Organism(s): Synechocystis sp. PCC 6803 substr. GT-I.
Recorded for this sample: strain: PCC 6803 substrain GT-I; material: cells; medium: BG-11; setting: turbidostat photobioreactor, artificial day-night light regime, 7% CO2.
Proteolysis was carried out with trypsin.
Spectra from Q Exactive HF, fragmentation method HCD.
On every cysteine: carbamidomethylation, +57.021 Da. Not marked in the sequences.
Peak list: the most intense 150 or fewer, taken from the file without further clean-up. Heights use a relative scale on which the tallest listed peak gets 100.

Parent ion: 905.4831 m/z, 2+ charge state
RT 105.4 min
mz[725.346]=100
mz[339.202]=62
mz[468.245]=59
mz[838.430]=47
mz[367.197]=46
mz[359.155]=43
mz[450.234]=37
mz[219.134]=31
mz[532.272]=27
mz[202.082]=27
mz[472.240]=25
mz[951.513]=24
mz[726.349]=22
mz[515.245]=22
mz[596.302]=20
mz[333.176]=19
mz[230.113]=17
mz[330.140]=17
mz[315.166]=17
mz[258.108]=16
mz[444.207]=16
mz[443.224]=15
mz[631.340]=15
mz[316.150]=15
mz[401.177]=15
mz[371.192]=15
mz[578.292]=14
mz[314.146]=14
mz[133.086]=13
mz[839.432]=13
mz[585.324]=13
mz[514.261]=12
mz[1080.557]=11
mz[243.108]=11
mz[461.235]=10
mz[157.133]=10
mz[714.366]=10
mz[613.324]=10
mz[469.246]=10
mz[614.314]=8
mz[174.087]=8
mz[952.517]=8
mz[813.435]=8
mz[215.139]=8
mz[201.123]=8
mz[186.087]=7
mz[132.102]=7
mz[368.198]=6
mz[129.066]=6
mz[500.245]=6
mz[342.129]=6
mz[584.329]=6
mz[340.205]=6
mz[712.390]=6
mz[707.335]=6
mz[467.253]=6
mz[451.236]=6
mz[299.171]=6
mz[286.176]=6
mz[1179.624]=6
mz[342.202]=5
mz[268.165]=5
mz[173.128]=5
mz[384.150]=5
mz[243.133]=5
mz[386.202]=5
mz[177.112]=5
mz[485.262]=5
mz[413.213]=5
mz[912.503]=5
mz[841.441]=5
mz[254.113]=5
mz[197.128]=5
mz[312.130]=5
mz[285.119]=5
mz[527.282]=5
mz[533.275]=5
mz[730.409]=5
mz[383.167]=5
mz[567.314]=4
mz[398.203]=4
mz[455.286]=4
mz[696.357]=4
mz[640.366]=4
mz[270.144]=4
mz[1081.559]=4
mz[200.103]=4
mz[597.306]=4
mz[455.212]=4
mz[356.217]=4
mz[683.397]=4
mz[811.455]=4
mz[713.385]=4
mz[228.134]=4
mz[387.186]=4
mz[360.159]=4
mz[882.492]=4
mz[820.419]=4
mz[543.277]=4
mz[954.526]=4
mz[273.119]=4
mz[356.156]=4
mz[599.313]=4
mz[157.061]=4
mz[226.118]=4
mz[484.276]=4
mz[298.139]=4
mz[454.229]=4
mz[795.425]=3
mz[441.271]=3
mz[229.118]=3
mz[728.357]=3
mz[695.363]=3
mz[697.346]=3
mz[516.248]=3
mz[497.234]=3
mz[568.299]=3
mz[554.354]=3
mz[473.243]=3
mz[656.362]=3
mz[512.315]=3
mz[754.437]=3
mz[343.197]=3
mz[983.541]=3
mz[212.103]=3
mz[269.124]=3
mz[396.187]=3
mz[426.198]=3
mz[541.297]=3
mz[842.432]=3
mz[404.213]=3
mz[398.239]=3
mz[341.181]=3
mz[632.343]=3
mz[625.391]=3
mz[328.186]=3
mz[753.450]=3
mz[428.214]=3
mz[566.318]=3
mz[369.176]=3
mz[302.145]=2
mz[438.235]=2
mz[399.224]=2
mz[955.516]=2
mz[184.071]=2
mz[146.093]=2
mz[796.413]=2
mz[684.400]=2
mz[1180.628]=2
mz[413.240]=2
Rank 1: [Gln->pyro-Glu]-QAAITQELLEVVAGANSL, 0.99
Formula: C79H132N20O28
Intensity explained: 80%
Cleavages seen: 15 of 17
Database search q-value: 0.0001
Protein: ATP synthase gamma chain (atpG, P17253)
Taxon: Synechocystis sp.
Order not shown by the fragments: Q1-A3
Ion assignments: 129.066 internal-AG, 132.102 y1, 174.087 internal-NS-CO, 184.071 internal-NS-H2O, 186.087 internal-AN, 197.128 internal-IT-H2O, 200.103 internal-AGA, 201.123 y2-H2O, 202.082 internal-NS, 212.103 internal-TQ-H2O, 215.139 internal-IT, 219.134 y2, 226.118 a3, 228.134 internal-VAG, 229.118 internal-EV, 230.113 internal-TQ, 243.108 internal-GAN, 243.133 internal-EL, 254.113 b3, 258.108 internal-QE, 268.165 internal-AIT-H2O, 273.119 internal-ANS, 286.176 internal-AIT, 299.171 internal-VAGA, 314.146 internal-AGAN, 315.166 y3-H2O, 316.150 y3-NH3, 328.186 internal-EVV, 330.140 internal-GANS, 333.176 y3, 339.202 a4, 340.205 a4 M+1, 342.202 internal-LEV, 343.197 internal-ITQ, 356.217 internal-ELL, 359.155 internal-TQE, 360.159 internal-TQE M+1, 367.197 b4, 368.198 b4 M+1, 371.192 internal-QEL, 386.202 y4-H2O, 387.186 y4-NH3, 399.224 internal-EVVA, 404.213 y4, 441.271 internal-LEVV, 443.224 y5-H2O, 444.207 y5-NH3, 450.234 b5-H2O, 451.236 b5-H2O M+1, 455.286 internal-LLEV, 461.235 y5, 468.245 b5, 469.246 b5 M+1, 472.240 internal-ITQE, 473.243 internal-ITQE M+1, 484.276 internal-QELL, 485.262 internal-ELLE, 514.261 y6-H2O, 515.245 y6-NH3, 516.248 y6-NH3 M+1, 532.272 y6, 533.275 y6 M+1, 578.292 b6-H2O, 596.302 b6, 597.306 b6 M+1, 613.324 y7-H2O, 614.314 y7-NH3, 631.340 y7, 632.343 y7 M+1, 697.346 a7, 707.335 b7-H2O, 713.385 y8-NH3, 725.346 b7, 726.349 b7 M+1, 730.409 y8, 820.419 b8-H2O, 838.430 b8, 839.432 b8 M+1, 841.441 y9-H2O, 842.432 y9-NH3, 951.513 b9, 952.517 b9 M+1, 954.526 y10-H2O, 955.516 y10-NH3, 1080.557 b10, 1081.559 b10 M+1, 1179.624 b11, 1180.628 b11 M+1